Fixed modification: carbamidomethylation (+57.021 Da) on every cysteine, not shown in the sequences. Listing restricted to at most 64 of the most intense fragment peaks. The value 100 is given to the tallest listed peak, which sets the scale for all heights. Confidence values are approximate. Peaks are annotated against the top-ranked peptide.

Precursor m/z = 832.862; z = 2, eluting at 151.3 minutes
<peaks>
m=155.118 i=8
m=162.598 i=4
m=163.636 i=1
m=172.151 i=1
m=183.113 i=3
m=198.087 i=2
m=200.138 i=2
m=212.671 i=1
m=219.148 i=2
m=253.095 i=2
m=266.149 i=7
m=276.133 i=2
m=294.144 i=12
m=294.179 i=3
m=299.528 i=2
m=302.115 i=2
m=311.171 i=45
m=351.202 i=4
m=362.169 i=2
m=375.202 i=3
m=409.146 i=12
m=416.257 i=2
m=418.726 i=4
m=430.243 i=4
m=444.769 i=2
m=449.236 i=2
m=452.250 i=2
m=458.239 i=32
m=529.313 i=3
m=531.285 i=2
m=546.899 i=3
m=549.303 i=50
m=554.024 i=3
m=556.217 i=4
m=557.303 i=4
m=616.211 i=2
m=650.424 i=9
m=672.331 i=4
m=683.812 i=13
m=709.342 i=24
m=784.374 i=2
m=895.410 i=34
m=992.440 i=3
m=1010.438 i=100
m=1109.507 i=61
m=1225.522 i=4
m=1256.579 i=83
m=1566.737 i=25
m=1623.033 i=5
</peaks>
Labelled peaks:
294.179	y2 +FK
351.202	y3 +G
452.250	y4 +T
549.303	y5 +P
709.342	y6 +C
895.410	y7 +W
1010.438	y8 +D
1109.507	y9 +V
1256.579	y10 +F
409.146	b3 +S[+79.9663]IQ
556.217	b4 +F
531.285	y5-H2O
992.440	y8-H2O
683.812	y11-H2O²⁺
183.113	b2-H3PO4
311.171	b3-H3PO4
458.239	b4-H3PO4
557.303	b5-H3PO4
672.331	b6-H3PO4
253.095	a2
276.133	int(QF)
302.115	int(DW)
362.169	int(FVD)
375.202	int(QFV)
First choice: S[+79.9663]IQFVDWCPTGFK
Reliability: very high, 99%
PTMs: phosphorylation on S1 | Calculated mass: 1663.7106 Da | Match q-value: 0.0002 | Neutral mass: 1663.709 Da

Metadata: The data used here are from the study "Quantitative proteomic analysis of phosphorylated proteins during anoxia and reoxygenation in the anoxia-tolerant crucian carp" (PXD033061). Organism of origin: Carassius carassius. Conditions of this sample: material: brain; extract: phosphopeptides (TiO2 enrichment). Protein digestion was performed with trypsin. Spectra were acquired on Q Exactive.